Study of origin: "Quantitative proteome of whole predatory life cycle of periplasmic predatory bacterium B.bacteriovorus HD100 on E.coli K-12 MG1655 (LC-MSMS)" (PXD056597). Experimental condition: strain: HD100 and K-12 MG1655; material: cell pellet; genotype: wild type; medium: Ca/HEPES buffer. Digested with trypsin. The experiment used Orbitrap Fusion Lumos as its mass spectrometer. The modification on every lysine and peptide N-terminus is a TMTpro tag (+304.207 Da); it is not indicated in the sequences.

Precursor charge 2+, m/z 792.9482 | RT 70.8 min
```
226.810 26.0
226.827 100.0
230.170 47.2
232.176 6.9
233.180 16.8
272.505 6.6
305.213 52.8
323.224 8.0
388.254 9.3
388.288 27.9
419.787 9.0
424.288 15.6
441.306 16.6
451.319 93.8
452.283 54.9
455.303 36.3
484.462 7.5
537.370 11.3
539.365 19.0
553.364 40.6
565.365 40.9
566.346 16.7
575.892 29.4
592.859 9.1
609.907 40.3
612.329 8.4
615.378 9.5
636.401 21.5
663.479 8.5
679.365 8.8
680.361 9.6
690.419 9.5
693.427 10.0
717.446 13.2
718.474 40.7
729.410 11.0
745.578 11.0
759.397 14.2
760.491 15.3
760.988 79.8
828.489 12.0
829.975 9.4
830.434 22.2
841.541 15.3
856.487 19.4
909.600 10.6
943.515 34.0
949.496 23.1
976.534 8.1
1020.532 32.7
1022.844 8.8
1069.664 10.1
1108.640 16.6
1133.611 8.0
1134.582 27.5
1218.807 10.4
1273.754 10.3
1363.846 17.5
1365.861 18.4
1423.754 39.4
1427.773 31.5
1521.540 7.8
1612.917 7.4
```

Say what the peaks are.
451.319: y1+ +K, 566.346: y2+ +D, 729.410: y3+ +Y, 949.496: y5+ +GY, 1020.532: y6+ +A, 1133.611: y7+ +I, 452.283: b1+ +F, 565.365: b2+ +I, 636.401: b3+ +A, 693.427: b4+ +G, 856.487: b5+ +Y, 1134.582: b7+ +YD, 424.288: a1+, 537.370: a2+, 828.489: a5+, 305.213: intact tag

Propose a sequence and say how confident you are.
- FIAGYYDK | 99%
Further peaks fit a co-eluting peptide: YSGFALPADKPAVK, charge 3, m/z 792.81; its peaks: 612.329: b3+, 718.474: y4+, 759.397: b4+, 830.434: b5+, 943.515: b6+